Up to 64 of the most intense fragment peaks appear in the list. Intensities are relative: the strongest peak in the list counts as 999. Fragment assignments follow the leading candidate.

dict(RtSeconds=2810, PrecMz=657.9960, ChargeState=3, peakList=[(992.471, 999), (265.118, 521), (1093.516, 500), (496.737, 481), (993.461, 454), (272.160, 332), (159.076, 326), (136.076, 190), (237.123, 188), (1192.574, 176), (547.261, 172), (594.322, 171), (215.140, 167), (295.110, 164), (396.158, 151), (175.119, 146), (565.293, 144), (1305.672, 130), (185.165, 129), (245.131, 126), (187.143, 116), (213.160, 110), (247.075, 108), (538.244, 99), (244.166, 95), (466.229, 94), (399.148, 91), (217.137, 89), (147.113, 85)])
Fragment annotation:
- y9, 992.471
- int TY, 265.118
- y10, 1093.516
- y9(2+), 496.737
- b3, 272.160
- b2, 159.076
- imm(Y), 136.076
- int TY-CO, 237.123
- y11, 1192.574
- y10(2+), 547.261
- y5, 594.322
- int IT, 215.140
- int YM, 295.110
- int TYM, 396.158
- y12, 1305.672
- int LV-CO, 185.165
- int ML, 245.131
- int IT-CO, 187.143
- int LV, 213.160
- a3, 244.166
- y4, 466.229
- int PADD, 399.148
- int ML-CO, 217.137
- y1, 147.113
Putative peptide: TGITYMLVTPADDKGFDK
Confidence: 99%
PTMs: none
Molecular formula: C88H138N20O29S
Share of listed intensity explained: 86%
Backbone bonds with an ion: 9 of 17
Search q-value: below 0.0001
Protein match: DEAD-box ATP-dependent RNA helicase RhpA (rhlB, A0A0H3C8I9)
Protein positions: 343-360
Taxon: Caulobacter vibrioides
Precursor neutral mass: 1970.966 Da

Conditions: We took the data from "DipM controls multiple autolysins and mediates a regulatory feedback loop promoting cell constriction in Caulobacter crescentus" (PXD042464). Source species: Caulobacter vibrioides. Experimental condition: strain: NA1000 derivative; material: cells; extract: anti-FLAG co-immunoprecipitation after formaldehyde crosslinking. Digest: trypsin. MS2 spectra: HCD, acquired on Q Exactive Plus.